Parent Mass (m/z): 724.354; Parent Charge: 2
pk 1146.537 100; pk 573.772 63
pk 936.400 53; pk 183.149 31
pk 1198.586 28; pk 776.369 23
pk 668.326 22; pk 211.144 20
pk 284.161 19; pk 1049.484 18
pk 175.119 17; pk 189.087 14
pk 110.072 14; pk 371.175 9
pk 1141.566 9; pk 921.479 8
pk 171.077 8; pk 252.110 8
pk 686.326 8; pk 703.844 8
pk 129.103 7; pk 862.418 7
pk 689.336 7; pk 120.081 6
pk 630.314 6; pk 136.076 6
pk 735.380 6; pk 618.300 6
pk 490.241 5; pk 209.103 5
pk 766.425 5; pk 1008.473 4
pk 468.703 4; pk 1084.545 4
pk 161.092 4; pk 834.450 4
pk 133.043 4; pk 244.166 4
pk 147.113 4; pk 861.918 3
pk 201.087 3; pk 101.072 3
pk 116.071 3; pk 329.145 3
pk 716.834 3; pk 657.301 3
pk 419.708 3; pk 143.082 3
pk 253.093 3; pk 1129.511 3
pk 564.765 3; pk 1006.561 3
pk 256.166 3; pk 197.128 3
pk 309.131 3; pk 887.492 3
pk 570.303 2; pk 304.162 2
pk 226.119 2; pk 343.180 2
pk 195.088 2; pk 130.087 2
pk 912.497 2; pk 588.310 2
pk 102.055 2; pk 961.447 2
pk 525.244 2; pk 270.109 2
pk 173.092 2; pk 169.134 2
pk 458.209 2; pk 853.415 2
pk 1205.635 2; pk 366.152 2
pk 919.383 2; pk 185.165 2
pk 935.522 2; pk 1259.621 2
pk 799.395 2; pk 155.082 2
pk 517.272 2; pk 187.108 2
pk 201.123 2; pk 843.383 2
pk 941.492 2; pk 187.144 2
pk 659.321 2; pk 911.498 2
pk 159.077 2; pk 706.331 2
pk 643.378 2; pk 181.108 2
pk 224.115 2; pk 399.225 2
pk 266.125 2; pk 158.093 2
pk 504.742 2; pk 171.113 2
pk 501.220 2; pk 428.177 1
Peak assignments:
175.119 → y1
304.162 → y2
490.241 → y3
618.300 → y4
689.336 → y5
776.369 → y6
936.400 → y7
468.703 → y7²⁺
1049.484 → y8
525.244 → y8²⁺
1146.537 → y9
573.772 → y9²⁺
1259.621 → y10
630.314 → y10²⁺
189.087 → b2
399.225 → b4
158.093 → y1-NH3
1129.511 → y9-NH3
564.765 → y9-H2O²⁺
171.077 → b2-H2O
284.161 → b3-H2O
161.092 → a2
159.077 → int(SA)
183.149 → int(IP-CO)
211.144 → int(IP)
371.175 → int(PLC(cam))
458.209 → int(PLC(cam)S)
657.301 → int(PLC(cam)SAQ)
101.072 → Q immonium
102.055 → E immonium
133.043 → C(cam) immonium
Ranking: {"STIPLC(cam)SAQWER": 0.99}
Modified residues: carbamidomethylation on C6
Share of listed intensity explained: 62%
From protein: Carnitine O-palmitoyltransferase 1, liver isoform (CPT1A, P50416)
Location: 299-310
Stretches of unproven order: S1-T2

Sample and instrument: Sample from Homo sapiens. Sample details: material: kidney tissue; method: LC-MS/MS, Q Exactive HF. Fragmentation method: HCD.